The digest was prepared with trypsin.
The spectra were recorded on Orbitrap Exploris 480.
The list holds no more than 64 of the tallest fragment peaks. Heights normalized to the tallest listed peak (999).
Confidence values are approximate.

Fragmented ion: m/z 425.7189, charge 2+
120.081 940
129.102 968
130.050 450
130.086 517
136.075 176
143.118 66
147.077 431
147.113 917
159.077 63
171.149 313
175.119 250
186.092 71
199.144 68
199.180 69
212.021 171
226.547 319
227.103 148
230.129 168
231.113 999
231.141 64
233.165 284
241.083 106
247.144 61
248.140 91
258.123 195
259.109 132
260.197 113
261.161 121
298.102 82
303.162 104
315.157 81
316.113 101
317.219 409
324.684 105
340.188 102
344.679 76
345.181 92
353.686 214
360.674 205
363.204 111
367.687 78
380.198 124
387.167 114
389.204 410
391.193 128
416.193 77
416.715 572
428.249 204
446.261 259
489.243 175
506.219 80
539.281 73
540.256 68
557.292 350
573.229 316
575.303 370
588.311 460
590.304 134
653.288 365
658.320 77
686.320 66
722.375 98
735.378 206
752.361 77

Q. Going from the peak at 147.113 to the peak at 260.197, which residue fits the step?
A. Here the gap is 113.084, a match for leucine or isoleucine (L/I) with its residue mass of 113.084.

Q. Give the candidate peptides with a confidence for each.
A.
1. QFEEGLK, 99%

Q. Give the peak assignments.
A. {"immonium F": 120.08, "y1-H2O": 129.10, "y1-NH3": 130.09, "y1": 147.11, "a2": 248.14, "b2-H2O": 258.12, "b2-NH3": 259.11, "y2": 260.20, "internal EEG-H2O": 298.10, "internal EEG": 316.11, "y3": 317.22, "b3-H2O": 387.17, "precursor-H2O++": 416.72, "y4-H2O": 428.25, "y4": 446.26, "y5-H2O": 557.29, "b5-H2O": 573.23, "y5": 575.30, "b6-H2O": 686.32, "y6": 722.38}